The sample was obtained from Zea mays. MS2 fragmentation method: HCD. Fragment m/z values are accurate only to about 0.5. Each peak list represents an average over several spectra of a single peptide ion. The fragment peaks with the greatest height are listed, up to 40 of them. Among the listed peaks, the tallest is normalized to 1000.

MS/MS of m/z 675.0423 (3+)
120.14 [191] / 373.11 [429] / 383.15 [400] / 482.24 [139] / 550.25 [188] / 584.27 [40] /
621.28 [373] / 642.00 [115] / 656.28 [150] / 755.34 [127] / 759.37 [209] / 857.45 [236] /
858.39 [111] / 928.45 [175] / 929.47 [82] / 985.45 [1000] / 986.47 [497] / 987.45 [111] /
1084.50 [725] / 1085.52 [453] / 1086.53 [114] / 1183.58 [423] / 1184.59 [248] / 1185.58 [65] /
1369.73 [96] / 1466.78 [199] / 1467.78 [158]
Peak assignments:
550.25,y4
621.28,y5 +A
857.45,y7 +VH
928.45,y8 +A
985.45,y9 +G
1084.50,y10 +V
1183.58,y11 +V
642.00,y12^2+ +V
1369.73,y13 +S
1466.78,y14 +P
120.14,Imm-F
858.39,y7 iso1
929.47,y8 iso1
986.47,y9 iso1
1085.52,y10 iso1
1184.59,y11 iso1
1467.78,y14 iso1
Proposed sequence: ALPGAFPSVVVGAVHALFDR - near certain, 99%
Modified residues: none
Molecular formula: C95H147N25O24
Calculated mass: 2022.1051 Da